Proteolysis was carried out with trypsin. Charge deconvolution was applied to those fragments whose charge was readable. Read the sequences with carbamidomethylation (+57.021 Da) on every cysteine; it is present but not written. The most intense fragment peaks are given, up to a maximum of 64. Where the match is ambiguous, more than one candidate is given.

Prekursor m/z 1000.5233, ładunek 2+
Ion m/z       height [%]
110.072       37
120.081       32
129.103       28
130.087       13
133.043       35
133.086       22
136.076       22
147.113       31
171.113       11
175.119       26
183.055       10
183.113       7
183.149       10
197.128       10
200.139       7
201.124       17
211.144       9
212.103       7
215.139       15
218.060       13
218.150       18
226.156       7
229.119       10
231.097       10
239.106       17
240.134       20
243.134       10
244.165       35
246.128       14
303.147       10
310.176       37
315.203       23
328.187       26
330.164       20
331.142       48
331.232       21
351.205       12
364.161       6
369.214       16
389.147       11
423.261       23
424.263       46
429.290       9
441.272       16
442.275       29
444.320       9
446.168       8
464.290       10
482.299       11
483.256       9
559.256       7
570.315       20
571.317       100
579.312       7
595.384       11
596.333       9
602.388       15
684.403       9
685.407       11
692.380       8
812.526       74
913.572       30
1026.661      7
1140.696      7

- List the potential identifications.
  LGCLDGEDNLTPLGTILAK (confidence 99%)

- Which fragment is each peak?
  812.526  y8
331.142  b3
133.043  immonium C(cam)
147.113  y1
913.572  y9
129.103  y1-H2O
331.232  y3
218.150  y2
201.124  y2-NH3
369.214  internal TPLG
602.388  y6
130.087  y1-NH3
389.147  internal CLD
595.384  internal PLGTIL
171.113  b2
482.299  internal PLGTI
303.147  a3
444.320  y4
446.168  internal GCLD
1026.661  y10
1140.696  y11
200.139  y2-H2O
559.256  b5

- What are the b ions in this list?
  b2, b3 and b5.